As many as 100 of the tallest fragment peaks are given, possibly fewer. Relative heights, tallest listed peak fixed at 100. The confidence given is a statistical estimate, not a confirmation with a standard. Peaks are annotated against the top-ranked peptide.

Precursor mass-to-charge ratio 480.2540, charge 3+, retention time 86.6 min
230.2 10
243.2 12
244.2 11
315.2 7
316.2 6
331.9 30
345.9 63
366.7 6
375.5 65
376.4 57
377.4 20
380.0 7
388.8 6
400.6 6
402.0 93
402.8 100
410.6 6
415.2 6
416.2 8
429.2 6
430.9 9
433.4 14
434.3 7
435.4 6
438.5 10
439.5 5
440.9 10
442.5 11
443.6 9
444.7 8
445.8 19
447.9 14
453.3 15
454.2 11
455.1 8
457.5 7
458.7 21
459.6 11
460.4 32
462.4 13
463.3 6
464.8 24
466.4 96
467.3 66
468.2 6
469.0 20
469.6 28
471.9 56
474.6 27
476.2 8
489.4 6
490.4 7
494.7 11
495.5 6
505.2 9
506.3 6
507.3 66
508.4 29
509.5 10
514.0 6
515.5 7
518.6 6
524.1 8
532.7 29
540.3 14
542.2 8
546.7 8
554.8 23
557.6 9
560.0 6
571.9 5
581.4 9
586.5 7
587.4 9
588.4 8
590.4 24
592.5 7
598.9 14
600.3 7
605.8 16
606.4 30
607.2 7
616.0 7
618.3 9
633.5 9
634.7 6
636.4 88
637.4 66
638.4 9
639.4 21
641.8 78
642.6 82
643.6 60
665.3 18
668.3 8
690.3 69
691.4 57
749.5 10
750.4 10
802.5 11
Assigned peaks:
- y3 +MEK(+229.16), 636.4
- y4 +L, 749.5
- y4++, 375.5
- b4, 690.3
- b4++, 345.9
- b5++ +L, 402.0
- b2 or y2, 505.2
Top hit: (+229.16)-DC(+57.02)QGLMEK(+229.16)
Match probability: 75%
Lower-ranked matches: (+229.16)-DC(+57.02)QGLEMK(+229.16) (prob. 5%)

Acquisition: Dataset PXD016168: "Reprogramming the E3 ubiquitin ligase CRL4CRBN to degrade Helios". Sample origin: Homo sapiens. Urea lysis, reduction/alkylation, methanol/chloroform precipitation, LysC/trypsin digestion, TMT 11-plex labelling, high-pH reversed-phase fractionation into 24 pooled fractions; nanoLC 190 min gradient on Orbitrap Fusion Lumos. Sample details: run type: fraction series; strain: Jurkat; material: cells; health: T-cell acute lymphoblastic leukemia cell line; time: 4 hours; tmt channels: vehicle (DMSO) x3, ALV1 1 µM, ALV2 1 µM; fraction: 8. Peptides were generated by digestion with trypsin. Mass spectrometer: Orbitrap Fusion Lumos. Fragmentation method: CID. Fragment tolerance: 0.5 m/z.